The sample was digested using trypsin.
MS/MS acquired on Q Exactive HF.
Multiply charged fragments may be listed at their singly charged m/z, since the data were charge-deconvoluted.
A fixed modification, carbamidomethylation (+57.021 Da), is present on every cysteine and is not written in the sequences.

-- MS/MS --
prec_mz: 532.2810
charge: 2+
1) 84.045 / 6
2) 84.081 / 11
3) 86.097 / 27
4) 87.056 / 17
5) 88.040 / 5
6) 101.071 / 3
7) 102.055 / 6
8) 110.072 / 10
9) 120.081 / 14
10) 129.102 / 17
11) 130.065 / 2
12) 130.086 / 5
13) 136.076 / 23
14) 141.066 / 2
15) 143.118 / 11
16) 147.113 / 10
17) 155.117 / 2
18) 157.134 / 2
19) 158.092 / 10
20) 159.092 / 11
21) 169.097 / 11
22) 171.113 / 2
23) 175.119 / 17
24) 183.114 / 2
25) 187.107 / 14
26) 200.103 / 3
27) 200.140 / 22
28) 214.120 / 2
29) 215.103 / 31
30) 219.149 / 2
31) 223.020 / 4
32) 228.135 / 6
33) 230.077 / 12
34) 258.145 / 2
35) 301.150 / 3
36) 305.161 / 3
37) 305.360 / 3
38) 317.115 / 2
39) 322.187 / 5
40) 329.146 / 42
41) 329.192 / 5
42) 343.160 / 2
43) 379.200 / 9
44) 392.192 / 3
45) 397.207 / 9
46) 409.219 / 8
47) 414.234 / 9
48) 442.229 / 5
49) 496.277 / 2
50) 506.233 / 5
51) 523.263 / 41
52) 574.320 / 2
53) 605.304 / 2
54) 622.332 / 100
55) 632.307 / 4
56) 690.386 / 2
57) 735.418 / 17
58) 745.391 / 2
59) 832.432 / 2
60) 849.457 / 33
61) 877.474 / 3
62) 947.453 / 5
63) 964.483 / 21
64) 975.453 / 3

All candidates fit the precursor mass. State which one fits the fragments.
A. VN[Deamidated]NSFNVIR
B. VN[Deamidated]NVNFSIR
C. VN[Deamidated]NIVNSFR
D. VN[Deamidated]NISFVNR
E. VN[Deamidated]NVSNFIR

Choice C (VN[Deamidated]NIVNSFR). Matched b and y ions by option: 6 for A, 6 for B, 11 for C, 8 for D and 6 for E.

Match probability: 99%
Matched peaks:
86.097 → immonium L/I
87.056 → immonium N
120.081 → immonium F
158.092 → y1-NH3
175.119 → y1
187.107 → a2
200.140 → internal NI-CO
214.120 → internal VN
215.103 → b2
228.135 → internal NI
230.077 → internal N[Deamidated]N
301.150 → a3
305.161 → y2-NH3
322.187 → y2
329.146 → b3
343.160 → internal N[Deamidated]NI
392.192 → y3-NH3
409.219 → y3
414.234 → a4
442.229 → b4
506.233 → y4-NH3
523.263 → y4
605.304 → y5-NH3
622.332 → y5
735.418 → y6
832.432 → y7-NH3
849.457 → y7
947.453 → y8-NH3
964.483 → y8